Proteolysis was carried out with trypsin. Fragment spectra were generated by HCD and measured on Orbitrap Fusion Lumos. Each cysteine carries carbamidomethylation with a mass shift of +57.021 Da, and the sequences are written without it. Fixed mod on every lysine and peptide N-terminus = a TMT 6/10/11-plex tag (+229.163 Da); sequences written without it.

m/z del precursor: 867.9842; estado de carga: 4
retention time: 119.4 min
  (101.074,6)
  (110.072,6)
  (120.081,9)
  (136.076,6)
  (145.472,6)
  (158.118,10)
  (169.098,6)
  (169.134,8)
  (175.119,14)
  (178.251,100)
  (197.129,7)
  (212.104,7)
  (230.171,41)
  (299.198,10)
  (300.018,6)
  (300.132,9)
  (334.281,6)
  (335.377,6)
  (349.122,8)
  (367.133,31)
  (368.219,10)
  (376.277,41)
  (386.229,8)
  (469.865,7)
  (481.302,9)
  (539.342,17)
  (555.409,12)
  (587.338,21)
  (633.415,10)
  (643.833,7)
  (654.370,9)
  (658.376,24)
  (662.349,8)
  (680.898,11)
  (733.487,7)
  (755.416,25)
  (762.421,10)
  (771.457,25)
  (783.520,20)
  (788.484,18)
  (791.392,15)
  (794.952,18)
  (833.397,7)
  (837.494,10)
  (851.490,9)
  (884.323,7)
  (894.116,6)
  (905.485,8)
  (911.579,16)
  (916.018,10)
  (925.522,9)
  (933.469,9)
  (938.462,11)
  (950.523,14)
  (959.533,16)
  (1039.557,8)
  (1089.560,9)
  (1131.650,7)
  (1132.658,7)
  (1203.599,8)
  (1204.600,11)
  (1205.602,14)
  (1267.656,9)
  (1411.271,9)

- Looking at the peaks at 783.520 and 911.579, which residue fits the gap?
  Measured gap 128.059 versus residue mass 128.059: a match to glutamine (Q).

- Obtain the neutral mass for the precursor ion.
  Applying (m/z − 1.00728) × 4 yields 3467.908 Da.

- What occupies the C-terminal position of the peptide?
  Lysine, written K.

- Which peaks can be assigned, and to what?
  y1: 376.277
y2: 539.342
y3: 654.370
y4: 755.416
y6: 925.522
y7: 1039.557
b3: 555.409
b5: 783.520
b6: 911.579
b10++: 680.898
b12++: 794.952
b13++: 851.490
b14++: 916.018
b15++: 959.533
b15-H2O++: 950.523
imm H: 110.072
imm Y: 136.076
cleaved tag: 230.171

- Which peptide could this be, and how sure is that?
  VLLLDQPTNHLDLESITALNNGLTDYK
Certainty: 99%

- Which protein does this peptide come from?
  ABC transporter related (Dhaf_1560, B8FP85), residues 483 to 509.

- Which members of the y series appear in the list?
  y1, y2, y3, y4, y6 and y7.

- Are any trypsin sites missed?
  Missed sites: 0.

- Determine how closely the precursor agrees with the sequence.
  The expected m/z is 867.9802, making the error +4.6 ppm.